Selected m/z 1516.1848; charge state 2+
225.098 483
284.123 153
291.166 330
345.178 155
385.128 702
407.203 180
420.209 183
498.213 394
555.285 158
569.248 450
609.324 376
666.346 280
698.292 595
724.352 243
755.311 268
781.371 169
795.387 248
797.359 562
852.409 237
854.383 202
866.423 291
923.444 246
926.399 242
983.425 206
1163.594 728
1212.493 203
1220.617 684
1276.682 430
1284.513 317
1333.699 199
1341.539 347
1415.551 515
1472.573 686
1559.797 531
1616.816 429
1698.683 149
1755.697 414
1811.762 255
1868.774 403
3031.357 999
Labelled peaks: 609.32: y5, 724.35: y6, 795.39: y7, 866.42: y8, 1163.59: y11, 1276.68: y12, 1559.80: y15, 225.10: b2, 385.13: b3, 498.21: b4, 569.25: b5, 698.29: b6, 797.36: b7, 926.40: b8, 1212.49: b10, 1341.54: b11, 1472.57: b12, 1755.70: b15, 1868.77: b16, 983.43: b17^2+, 345.18: y3-18, 3031.36: p, 284.12: int(PAD)
Best candidate: SHC(+57.02)IAEVEND(+57.02)EMPADLPSLAADFVESK (speculative, 30%); or SHC(+57.02)IAEVE(+57.02)NDEMPADLPSLAADFVESK (speculative, 30%); or SHC(+57.02)IAE(+57.02)VENDEMPADLPSLAADFVESK (speculative, 5%)
Neutral mass: 3030.355 Da

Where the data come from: Derived from Homo sapiens. Sample conditions: material: cerebrospinal fluid. Proteins were cut into peptides with trypsin. Note that the instrument was Q Exactive. Processing: isotope clusters collapsed and converted to charge 1; other peaks left as measured.